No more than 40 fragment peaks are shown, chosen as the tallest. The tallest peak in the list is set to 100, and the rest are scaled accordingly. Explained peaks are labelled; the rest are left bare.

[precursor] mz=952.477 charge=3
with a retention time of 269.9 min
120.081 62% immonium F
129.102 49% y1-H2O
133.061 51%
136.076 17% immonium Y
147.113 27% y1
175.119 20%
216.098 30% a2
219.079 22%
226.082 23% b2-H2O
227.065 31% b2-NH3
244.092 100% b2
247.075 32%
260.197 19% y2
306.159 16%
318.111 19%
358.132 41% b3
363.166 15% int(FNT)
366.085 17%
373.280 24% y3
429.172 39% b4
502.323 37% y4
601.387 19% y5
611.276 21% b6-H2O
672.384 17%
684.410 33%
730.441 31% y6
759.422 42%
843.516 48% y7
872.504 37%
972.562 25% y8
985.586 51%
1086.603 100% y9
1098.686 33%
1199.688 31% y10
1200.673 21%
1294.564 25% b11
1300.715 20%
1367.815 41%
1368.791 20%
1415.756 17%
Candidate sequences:
* N(deam)QNASLYKDC(cam)VFNTLNELEVELLK | 0.90
* NQ(deam)NASLYKDC(cam)VFNTLNELEVELLK | 0.05
PTMs: deamidation on N1 and carbamidomethylation on C10; Calculated monoisotopic mass: 2854.4059 Da; Intensity explained: 62%; Backbone bonds with an ion: 14 of 23; From protein: Protein FAM209B (FAM209B, Q5JX69); Residues: 102-125; Species: Homo sapiens; Neutral mass: 2854.409 Da; Residues whose order the peaks leave open: N1-Q2, S5-V11, F12-T14

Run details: Derived from Homo sapiens. Recorded for this sample: material: ejaculated spermatozoa. Protease: trypsin. Fragmentation = HCD.